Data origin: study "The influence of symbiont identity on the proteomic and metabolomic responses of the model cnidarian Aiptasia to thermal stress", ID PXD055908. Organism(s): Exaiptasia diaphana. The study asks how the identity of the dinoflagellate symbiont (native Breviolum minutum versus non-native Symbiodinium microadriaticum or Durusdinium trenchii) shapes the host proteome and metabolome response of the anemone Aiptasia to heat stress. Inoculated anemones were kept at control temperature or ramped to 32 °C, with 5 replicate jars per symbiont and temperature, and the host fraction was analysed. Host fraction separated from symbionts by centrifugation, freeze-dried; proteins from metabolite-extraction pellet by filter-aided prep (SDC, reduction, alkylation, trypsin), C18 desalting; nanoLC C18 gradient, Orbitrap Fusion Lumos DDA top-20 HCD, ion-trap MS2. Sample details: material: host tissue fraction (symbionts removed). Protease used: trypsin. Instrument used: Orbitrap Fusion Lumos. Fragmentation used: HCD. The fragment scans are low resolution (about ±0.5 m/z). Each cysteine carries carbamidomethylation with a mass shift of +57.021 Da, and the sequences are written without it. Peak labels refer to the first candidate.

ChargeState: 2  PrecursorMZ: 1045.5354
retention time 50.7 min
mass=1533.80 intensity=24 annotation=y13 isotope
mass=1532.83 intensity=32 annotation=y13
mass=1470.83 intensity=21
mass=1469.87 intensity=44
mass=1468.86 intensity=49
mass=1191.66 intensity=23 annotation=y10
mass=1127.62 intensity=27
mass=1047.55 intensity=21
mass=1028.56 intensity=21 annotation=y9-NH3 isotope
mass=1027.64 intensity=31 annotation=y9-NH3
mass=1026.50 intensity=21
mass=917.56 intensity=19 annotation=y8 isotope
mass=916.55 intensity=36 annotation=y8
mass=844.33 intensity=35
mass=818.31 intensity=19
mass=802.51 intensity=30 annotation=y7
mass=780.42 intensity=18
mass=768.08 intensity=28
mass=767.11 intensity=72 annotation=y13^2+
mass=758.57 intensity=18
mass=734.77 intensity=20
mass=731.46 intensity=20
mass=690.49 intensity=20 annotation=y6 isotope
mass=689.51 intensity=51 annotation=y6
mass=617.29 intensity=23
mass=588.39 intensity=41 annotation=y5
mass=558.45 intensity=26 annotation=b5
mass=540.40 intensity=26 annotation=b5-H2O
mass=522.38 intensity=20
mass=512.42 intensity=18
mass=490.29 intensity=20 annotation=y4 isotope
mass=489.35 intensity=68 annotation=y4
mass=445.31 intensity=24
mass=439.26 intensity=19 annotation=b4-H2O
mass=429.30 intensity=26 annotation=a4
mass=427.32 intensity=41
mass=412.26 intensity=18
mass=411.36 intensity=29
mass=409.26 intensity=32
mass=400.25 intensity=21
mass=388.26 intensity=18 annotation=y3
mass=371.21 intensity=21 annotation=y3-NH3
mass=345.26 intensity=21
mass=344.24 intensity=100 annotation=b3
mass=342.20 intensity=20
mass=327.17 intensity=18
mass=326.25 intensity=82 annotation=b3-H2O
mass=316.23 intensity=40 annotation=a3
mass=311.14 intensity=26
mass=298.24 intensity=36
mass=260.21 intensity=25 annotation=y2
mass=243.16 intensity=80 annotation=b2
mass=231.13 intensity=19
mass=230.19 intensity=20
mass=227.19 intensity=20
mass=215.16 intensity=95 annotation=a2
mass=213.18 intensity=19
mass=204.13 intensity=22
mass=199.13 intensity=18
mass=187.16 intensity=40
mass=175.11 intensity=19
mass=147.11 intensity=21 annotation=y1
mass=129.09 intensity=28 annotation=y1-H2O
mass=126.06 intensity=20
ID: LETLTPEDM[Oxidation]QNLTVTQIK
How sure: 0.99
Other contenders: none
Formula: C89H152N22O33S | Calculated monoisotopic mass: 2089.0613 Da | Precursor mass error: -2.4 ppm | Backbone bonds with an ion: 12 of 17 | Organism: Exaiptasia diaphana | Observed mass: 2089.056 Da